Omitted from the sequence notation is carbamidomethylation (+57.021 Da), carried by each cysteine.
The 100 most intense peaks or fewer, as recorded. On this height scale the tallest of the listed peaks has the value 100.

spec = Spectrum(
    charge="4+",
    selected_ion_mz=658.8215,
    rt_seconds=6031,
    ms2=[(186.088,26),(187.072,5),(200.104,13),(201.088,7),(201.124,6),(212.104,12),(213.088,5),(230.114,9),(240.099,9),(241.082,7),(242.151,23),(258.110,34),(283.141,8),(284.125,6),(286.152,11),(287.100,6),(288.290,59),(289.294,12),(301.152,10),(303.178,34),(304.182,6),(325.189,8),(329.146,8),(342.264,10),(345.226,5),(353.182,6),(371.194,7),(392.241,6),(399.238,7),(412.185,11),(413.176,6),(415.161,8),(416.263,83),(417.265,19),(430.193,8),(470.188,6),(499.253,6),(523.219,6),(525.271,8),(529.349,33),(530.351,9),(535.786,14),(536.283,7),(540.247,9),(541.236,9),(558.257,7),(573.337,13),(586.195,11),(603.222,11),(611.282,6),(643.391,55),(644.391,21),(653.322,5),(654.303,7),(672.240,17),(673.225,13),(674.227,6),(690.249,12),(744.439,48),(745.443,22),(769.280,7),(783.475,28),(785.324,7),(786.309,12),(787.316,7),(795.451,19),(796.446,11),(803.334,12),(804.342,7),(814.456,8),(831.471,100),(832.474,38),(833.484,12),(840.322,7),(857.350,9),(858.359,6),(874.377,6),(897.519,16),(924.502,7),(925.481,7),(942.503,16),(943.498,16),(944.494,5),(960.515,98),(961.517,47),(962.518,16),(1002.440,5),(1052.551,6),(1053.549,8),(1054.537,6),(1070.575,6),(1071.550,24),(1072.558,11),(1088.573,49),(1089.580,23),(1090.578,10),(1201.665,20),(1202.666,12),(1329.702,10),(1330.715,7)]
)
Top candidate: NANDGMSLAQTAEGALQESTNILQR (very strong)
PTMs: none
Chemical formula: C106H178N34O42S
Monoisotopic mass: 2631.2559 Da
Bond coverage: 16 of 24
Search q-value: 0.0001
Source protein: Flagellin (fliC, Q884Y7)
Position in protein: 67-91
Order not shown by the fragments: N1-A2, N3-D4, G5-M6, T11-A15, Q24-R25
Peak identities: 303.178 (y2); 416.263 (y3); 529.349 (y4); 643.391 (y5); 744.439 (y6); 831.471 (y7); 960.515 (y8); 1088.573 (y9); 1201.665 (y10); 186.088 (b2); 415.161 (b4); 603.222 (b6); 690.249 (b7); 803.334 (b8); 874.377 (b9); 1002.440 (b10); 286.152 (y2-NH3); 399.238 (y3-NH3); 942.503 (y8-H2O); 1071.550 (y9-NH3); 535.786 (y9-H2O++); 586.195 (b6-NH3); 672.240 (b7-H2O); 673.225 (b7-NH3); 785.324 (b8-H2O); 786.309 (b8-NH3); 857.350 (b9-NH3); 187.072 (internal EG); 200.104 (internal AQ); 201.088 (internal AE); 201.124 (internal SL); 212.104 (internal QT-H2O); 230.114 (internal QT); 240.099 (internal QE-H2O); 242.151 (internal LQ); 258.110 (internal QE); 283.141 (internal AQT-H2O); 287.100 (internal NDG); 301.152 (internal AQT); 329.146 (internal AEGA); 353.182 (internal LQE-H2O); 371.194 (internal LQE); 430.193 (internal QTAE); 304.182 (y2 M+1); 417.265 (y3 M+1); 530.351 (y4 M+1); 536.283 (y9-H2O++ M+1); 644.391 (y5 M+1); 674.227 (b7-NH3 M+1); 745.443 (y6 M+1); 787.316 (b8-NH3 M+1); 804.342 (b8 M+1); 832.474 (y7 M+1); 833.484 (y7 M+2); 858.359 (b9-NH3 M+1); 961.517 (y8 M+1); 962.518 (y8 M+2); 1072.558 (y9-NH3 M+1); 1089.580 (y9 M+1); 1090.578 (y9 M+2); 1202.666 (y10 M+1)

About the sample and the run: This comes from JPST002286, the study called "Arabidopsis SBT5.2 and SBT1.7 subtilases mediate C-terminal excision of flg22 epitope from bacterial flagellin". The sample: organism: Arabidopsis thaliana; strain: Columbia; material: submerged culture medium; genotype: wild type; medium: B5 liquid medium with 1% sucrose; extract: Lys-C/trypsin digest. The proteins underwent trypsin digestion. Instrument used: Q Exactive. Fragmentation used: HCD.